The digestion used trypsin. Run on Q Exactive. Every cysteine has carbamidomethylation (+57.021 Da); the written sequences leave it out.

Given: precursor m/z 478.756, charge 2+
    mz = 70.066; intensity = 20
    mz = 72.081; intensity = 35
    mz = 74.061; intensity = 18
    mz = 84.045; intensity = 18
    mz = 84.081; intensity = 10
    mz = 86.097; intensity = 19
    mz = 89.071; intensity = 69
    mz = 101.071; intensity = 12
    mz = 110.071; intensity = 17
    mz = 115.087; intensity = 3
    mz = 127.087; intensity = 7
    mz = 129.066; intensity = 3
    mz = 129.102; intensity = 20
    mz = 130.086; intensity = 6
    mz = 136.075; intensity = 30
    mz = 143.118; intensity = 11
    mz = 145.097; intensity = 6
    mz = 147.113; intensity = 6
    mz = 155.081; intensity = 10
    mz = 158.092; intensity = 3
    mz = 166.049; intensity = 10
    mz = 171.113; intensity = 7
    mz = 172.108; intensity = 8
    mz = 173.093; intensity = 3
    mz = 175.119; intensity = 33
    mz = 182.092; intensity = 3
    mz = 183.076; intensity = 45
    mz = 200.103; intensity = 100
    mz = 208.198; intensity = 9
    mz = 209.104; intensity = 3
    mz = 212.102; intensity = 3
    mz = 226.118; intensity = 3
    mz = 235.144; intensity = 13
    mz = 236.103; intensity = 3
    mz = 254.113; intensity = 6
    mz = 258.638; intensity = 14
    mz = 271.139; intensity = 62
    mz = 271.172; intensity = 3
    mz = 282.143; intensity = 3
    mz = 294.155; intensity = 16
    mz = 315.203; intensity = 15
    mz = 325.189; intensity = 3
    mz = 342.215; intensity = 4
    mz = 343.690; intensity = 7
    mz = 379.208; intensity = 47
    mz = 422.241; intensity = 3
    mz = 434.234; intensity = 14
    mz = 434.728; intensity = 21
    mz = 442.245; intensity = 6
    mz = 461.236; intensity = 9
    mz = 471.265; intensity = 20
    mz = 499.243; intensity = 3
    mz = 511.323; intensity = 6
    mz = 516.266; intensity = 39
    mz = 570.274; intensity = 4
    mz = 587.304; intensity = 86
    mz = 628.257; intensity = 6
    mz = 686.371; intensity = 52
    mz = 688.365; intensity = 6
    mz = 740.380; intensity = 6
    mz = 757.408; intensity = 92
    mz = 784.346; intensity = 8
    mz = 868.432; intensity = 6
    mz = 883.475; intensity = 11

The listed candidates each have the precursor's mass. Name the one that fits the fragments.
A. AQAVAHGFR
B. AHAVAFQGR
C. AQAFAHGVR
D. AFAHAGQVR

Choice A, AQAVAHGFR. Number of matched b and y ions: 11 for A, 3 for B, 7 for C and 1 for D.

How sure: almost certain
Annotation: y1+ 175.119, y3+ 379.208, y4+ 516.266, y4++ 258.638, y5+ 587.304, y5++ 294.155, y6+ 686.371, y6++ 343.690, y7+ 757.408, b2+ 200.103, b3+ 271.139, y1-NH3+ 158.092, y4-NH3+ 499.243, y5-NH3+ 570.274, y7-NH3+ 740.380, y8-NH3++ 434.728, b2-H2O+ 182.092, b2-NH3+ 183.076, b3-NH3+ 254.113, a2+ 172.108, internal AV-CO 143.118, internal AV 171.113, internal AH 209.104, V immonium 72.081, Q-NH3 immonium 84.045, Q immonium 101.071, H immonium 110.071